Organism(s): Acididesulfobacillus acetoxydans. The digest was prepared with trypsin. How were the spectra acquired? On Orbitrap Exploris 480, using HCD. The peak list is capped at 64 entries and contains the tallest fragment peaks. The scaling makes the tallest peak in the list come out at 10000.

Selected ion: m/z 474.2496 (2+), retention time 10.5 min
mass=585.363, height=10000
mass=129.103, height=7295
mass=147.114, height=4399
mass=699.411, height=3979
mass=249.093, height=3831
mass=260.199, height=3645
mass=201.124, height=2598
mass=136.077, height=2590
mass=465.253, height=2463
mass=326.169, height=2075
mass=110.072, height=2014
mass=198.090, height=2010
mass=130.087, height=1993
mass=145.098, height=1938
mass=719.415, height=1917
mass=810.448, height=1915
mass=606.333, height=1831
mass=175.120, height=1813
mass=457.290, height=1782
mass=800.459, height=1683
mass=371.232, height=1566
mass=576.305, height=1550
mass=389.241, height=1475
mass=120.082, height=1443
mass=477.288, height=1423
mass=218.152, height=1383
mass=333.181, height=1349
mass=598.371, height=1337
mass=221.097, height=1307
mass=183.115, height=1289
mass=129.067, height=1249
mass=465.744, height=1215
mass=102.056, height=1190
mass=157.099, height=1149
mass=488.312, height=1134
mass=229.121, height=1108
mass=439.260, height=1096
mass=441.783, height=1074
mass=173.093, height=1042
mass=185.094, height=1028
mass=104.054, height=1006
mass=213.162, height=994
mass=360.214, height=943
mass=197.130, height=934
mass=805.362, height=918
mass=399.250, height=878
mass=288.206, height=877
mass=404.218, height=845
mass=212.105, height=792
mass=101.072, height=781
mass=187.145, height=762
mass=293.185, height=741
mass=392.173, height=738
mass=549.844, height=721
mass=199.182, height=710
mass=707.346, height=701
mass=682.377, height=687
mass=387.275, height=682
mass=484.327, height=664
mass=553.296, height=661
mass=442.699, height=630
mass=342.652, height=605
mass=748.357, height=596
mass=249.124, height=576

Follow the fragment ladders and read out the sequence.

Precursor at m/z 474.2496 and 2+, hence neutral mass 946.485 Da.

From the C-terminus, the y series, with water plus one proton (19.018) as its origin:
y1 147.114: +128.096 = K
y2 260.199: +113.085 = L/I
y3 389.241: +129.042 = E
y4 488.312: +99.071 = V
y5 585.363: +97.051 = P
y6 699.411: +114.048 = N
y7 800.459: +101.048 = T
What remains between the final y ion and the whole peptide (MH+)? 147.03 = M(+15.99)

Calculated mass 946.479 Da; matched peptide M[Oxidation]TNPVELK. The mass differences alone cannot distinguish L from I.

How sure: confident, 99%
What each peak is:
- y1, 147.114
- y2, 260.199
- y3, 389.241
- y4, 488.312
- y5, 585.363
- y5²⁺, 293.185
- y6, 699.411
- y7, 800.459
- b2, 249.093
- y1-H2O, 129.103
- y1-NH3, 130.087
- y3-H2O, 371.232
- y6-NH3, 682.377
- b2-CH4SO, 185.094
- a2, 221.097
- p-H2O²⁺, 465.253
- p-NH3²⁺, 465.744
- int PVEL, 439.260
- imm(E), 102.056
- imm(M), 104.054